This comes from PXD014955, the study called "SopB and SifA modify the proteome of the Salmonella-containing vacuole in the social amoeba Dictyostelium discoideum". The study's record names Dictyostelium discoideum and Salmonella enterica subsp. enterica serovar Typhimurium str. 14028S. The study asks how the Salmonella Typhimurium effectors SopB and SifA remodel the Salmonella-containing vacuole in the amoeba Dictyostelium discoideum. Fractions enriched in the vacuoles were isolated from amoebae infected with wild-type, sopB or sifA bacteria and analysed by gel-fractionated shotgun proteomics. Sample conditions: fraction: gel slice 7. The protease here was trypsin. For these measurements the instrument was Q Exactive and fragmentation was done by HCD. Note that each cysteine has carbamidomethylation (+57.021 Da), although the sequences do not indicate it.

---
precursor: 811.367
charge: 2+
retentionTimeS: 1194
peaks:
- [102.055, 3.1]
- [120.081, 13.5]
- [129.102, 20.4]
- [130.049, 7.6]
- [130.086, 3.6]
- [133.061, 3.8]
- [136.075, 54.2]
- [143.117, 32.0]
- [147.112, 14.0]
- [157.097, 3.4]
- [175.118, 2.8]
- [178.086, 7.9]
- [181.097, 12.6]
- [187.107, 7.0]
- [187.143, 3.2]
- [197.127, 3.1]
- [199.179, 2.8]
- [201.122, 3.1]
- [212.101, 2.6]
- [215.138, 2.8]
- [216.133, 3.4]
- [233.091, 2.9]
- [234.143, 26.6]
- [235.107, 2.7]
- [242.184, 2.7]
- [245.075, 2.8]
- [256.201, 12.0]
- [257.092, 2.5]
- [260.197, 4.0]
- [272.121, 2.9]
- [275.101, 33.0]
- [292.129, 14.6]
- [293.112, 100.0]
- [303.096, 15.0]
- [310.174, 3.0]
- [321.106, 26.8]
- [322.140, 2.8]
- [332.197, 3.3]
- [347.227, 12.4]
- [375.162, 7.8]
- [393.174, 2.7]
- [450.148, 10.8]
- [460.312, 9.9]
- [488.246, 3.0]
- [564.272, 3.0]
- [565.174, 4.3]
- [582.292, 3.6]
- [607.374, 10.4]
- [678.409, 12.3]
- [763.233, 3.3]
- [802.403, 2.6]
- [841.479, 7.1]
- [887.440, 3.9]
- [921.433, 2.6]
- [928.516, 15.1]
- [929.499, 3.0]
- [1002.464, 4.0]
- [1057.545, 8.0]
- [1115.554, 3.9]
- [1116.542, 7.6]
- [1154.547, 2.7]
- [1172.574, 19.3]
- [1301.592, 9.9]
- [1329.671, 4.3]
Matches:
#1 [+42.0106]-DYEDESYAFLISK [85%]
Chemical formula: C74H104N14O27
Theoretical neutral mass: 1620.7195 Da
Explained intensity: 65%
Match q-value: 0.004
Protein match: Farnesyl diphosphate synthase (fps, Q9NH03)
Location: 346-358
Species: Dictyostelium discoideum
Measured neutral mass: 1620.719 Da
Explained peaks: {"102.055": "imm E", "120.081": "imm F", "129.102": "y1-H2O", "130.049": "a1", "130.086": "y1-NH3", "136.075": "imm Y", "147.112": "y1", "201.122": "internal IS", "216.133": "y2-H2O", "234.143": "y2", "235.107": "internal YA", "245.075": "internal ED", "293.112": "a2", "303.096": "b2-H2O", "321.106": "b2", "322.140": "internal SYA", "332.197": "internal AFL", "347.227": "y3", "450.148": "b3", "460.312": "y4", "565.174": "b4", "607.374": "y5", "678.409": "y6", "763.233": "b6-H2O", "841.479": "y7", "928.516": "y8", "1057.545": "y9", "1154.547": "y10-H2O", "1172.574": "y10"}